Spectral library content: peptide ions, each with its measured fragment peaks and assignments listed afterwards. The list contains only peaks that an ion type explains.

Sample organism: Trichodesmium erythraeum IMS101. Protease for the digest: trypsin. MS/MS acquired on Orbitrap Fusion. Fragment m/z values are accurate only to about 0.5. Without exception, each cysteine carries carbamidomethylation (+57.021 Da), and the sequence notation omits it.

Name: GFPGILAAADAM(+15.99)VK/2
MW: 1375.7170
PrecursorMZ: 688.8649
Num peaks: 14
147.1 29 y1
177.1 34 a2
187.1 24 b2-H2O
393.2 26 y3
464.2 50 y4
472.3 26 b5
579.2 41 y5
721.3 92 y7
722.4 26 y7 M+1
792.4 89 y8
793.2 43 y8 M+1
905.5 100 y9
906.5 28 y9 M+1
1075.5 25 y11
Assignment confidence: 0.99

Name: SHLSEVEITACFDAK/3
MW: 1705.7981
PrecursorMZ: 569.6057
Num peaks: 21
147.1 27 y1
201.1 68 y2-NH3
218.2 40 y2
225.1 43 b2
333.2 32 y3
338.2 52 b3
425.3 35 b4
480.2 29 y4
536.3 58 b5-H2O
554.2 55 b5
625.3 32 a6
640.2 42 y5
653.3 62 b6
654.3 28 b6 M+1
711.3 62 y6
712.3 32 y6 M+1
745.3 36 b13(2+)
782.4 100 b7
812.3 96 y7
813.3 64 y7 M+1
895.5 35 b8
Assignment confidence: 0.99

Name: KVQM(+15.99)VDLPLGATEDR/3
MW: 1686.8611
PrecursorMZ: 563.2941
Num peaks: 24
175.1 17 y1
290.2 9 y2
356.2 5 b3
359.2 8 b6(2+)
419.2 7 y3
429.7 10 y8(2+)
503.3 10 b4
520.2 14 y4
521.2 6 y4 M+1
591.3 18 y5
592.2 5 y5 M+1
630.3 8 y6-H2O
648.3 100 y6
649.3 21 y6 M+1
689.4 7 a6
717.3 34 b6
718.3 11 b6 M+1
761.4 39 y7
762.4 16 y7 M+1
813.4 6 b7-NH3
830.4 55 b7
831.4 21 b7 M+1
858.4 25 y8
859.5 10 y8 M+1
Assignment confidence: 0.99